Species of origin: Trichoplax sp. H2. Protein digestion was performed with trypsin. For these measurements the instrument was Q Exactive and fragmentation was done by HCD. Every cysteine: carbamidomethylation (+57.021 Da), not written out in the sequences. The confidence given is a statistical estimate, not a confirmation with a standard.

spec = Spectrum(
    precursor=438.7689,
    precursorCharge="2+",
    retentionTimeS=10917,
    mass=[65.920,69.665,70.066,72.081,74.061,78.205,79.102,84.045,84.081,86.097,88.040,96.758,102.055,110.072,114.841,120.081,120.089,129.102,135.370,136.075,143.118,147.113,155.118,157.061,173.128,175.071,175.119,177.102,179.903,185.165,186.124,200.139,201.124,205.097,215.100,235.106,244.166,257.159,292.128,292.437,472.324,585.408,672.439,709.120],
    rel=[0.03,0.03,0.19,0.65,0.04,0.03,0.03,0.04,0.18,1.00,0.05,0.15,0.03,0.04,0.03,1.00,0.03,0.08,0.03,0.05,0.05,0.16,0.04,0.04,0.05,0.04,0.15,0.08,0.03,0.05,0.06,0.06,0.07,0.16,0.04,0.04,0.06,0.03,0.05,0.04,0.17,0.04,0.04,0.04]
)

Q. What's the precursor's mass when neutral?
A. 875.523 Da. Working: subtract the proton mass 1.00728 from the m/z, then multiply by 2.

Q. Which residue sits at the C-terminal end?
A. Arginine [R].

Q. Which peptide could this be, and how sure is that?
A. FGSIAILR
Reliability: 95%

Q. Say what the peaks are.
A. 86.10 is imm(L/I) | 120.08 is imm(F) | 173.13 is int(SI-CO) | 175.12 is y1 | 177.10 is a2 | 201.12 is int(SI) | 205.10 is b2 | 292.13 is b3 | 472.32 is y4 | 585.41 is y5 | 672.44 is y6

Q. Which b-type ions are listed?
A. b2 and b3.

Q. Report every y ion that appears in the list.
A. y1, y4, y5 and y6.